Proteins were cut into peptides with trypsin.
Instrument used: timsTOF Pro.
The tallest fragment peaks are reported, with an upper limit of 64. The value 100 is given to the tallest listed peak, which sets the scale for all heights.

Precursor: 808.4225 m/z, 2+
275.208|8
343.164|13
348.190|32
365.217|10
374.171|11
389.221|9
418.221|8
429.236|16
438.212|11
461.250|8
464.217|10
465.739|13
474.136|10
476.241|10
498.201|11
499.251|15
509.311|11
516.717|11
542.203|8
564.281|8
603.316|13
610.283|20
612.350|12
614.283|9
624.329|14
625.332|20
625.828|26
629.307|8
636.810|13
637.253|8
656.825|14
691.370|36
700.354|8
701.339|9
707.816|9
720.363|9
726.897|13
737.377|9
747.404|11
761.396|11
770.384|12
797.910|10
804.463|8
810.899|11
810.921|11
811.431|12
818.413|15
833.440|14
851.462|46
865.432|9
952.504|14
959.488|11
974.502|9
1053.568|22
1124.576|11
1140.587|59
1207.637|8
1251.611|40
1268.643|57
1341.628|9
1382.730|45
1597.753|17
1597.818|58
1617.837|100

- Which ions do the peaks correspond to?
  m/z 275.208: y2
m/z 348.190: b3
m/z 476.241: b4
m/z 509.311: y4
m/z 624.329: y5
m/z 625.828: y11-H2O²⁺
m/z 691.370: y12²⁺
m/z 833.440: y7-H2O
m/z 851.462: y7
m/z 952.504: y8
m/z 974.502: b9-H2O
m/z 1053.568: y9
m/z 1140.587: y10
m/z 1251.611: y11-NH3
m/z 1268.643: y11
m/z 1341.628: b12

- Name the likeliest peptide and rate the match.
  - SFLQSTTNLDFSKK (very strong, 99%)

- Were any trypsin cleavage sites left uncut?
  1 (after K13).

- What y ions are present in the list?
  y2, y4, y5, y7, y8, y9, y10, y11 and y12.

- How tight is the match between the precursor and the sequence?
  The m/z should be 808.4199 in theory, so the error is +3.2 ppm.

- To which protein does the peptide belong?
  Iron complex outermembrane recepter protein (SAMN05444388_101451, A0A1M5GK54), residues 461 to 474; it is shared, with other genes numbering 1.